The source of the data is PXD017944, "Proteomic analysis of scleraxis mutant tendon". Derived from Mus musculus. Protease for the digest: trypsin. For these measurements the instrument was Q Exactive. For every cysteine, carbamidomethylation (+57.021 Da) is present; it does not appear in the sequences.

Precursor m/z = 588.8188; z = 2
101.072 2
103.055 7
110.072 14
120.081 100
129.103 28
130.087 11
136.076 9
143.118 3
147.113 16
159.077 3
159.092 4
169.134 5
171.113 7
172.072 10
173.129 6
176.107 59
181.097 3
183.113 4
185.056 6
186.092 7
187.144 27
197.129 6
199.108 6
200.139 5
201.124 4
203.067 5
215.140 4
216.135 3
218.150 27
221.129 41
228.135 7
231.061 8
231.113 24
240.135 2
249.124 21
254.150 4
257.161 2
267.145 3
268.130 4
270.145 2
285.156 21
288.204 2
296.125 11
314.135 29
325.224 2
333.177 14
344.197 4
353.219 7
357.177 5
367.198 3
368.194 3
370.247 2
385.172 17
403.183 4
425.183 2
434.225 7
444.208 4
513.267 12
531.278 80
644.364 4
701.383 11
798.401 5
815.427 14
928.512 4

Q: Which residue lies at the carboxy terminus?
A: K (lysine).

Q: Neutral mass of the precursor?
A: Using (m/z − 1.00728) × 2, the mass is 1175.623 Da.

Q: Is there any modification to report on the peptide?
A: No, there is none to report.

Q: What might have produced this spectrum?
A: FTINGLPTDAK
How sure: 99%

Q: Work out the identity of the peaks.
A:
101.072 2 ?
103.055 7 ?
110.072 14 ?
120.081 100 Imm-F
129.103 28 y1-H2O
130.087 11 y1-NH3
136.076 9 ?
143.118 3 internal-GL-CO
147.113 16 y1
159.077 3 ?
159.092 4 ?
169.134 5 ?
171.113 7 internal-GL
172.072 10 internal-NG
173.129 6 ?
176.107 59 ?
181.097 3 internal-PT-H2O
183.113 4 ?
185.056 6 ?
186.092 7 ?
187.144 27 internal-TI-CO
197.129 6 internal-TI-H2O
199.108 6 internal-PT
200.139 5 y2-H2O
201.124 4 y2-NH3
203.067 5 ?
215.140 4 internal-TI
216.135 3 ?
218.150 27 y2
221.129 41 a2
228.135 7 internal-IN
231.061 8 ?
231.113 24 b2-H2O
240.135 2 ?
249.124 21 b2
254.150 4 ?
257.161 2 ?
267.145 3 ?
268.130 4 ?
270.145 2 ?
285.156 21 internal-ING
288.204 2 ?
296.125 11 internal-PTD-H2O
314.135 29 internal-PTD
325.224 2 ?
333.177 14 y3
344.197 4 b3-H2O
353.219 7 ?
357.177 5 ?
367.198 3 ?
368.194 3 ?
370.247 2 ?
385.172 17 internal-PTDA
403.183 4 ?
425.183 2 ?
434.225 7 y4
444.208 4 ?
513.267 12 y5-H2O
531.278 80 y5
644.364 4 y6
701.383 11 y7
798.401 5 y8-NH3
815.427 14 y8
928.512 4 y9

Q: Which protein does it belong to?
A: Myosin-binding protein C, slow-type (Mybpc1, A0A571BEN1), residues 764 to 774.

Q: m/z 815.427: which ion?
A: m/z 815.427 corresponds to y8, i.e. the last 8 residues (NGLPTDAK), charge 1+.

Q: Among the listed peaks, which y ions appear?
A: y1, y2, y3, y4, y5, y6, y7, y8 and y9.

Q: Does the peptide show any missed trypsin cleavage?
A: Zero.